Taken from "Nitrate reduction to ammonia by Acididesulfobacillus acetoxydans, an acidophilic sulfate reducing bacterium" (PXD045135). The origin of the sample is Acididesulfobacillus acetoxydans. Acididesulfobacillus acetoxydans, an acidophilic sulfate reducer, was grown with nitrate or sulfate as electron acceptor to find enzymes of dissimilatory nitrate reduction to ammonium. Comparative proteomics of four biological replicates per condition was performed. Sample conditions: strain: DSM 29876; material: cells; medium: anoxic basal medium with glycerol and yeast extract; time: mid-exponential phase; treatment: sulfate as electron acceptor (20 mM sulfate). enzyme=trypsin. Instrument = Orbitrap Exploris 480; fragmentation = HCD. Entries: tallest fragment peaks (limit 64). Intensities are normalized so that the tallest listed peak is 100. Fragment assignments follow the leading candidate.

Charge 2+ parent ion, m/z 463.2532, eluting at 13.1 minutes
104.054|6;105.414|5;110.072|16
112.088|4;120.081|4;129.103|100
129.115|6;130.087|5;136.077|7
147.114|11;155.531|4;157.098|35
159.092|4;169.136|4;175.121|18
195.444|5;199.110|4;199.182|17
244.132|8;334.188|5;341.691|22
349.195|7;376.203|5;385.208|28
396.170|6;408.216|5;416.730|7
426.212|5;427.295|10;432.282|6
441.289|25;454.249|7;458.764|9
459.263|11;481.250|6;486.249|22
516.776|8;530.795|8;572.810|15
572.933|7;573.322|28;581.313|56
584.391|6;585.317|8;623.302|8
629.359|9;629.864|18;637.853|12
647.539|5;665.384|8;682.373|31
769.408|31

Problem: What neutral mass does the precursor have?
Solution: 924.492 Da, which is the difference m/z − 1.00728 multiplied by 2.

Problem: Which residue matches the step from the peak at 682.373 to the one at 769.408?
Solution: The two peaks differ by 87.035; this matches serine (S), residue mass 87.032.

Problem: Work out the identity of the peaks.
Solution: y1 +K (147.114), y3 +MA (349.195), y4 +H (486.249), y5 +V (585.317), y6 +P (682.373), y6²⁺ (341.691), y7 +S (769.408), y7²⁺ (385.208), b2 +GV (157.098), b3 +S (244.132), y1-NH3 (130.087), y7-H2O²⁺ (376.203), a2 (129.103), precursor-H2O²⁺ (454.249), int(PVH) (334.188), immonium M (104.054), immonium H (110.072)

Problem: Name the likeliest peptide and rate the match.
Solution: GVSPVHMAK
Posterior probability: 99%

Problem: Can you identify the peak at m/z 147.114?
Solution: The ion observed at m/z 147.114 is y1. It represents the last residue (K), charge 1+.

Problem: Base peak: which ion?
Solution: For m/z 129.103, the assignment is a2: the first 2 residues (GV), charge 1+, minus CO.

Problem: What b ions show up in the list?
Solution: b2 and b3.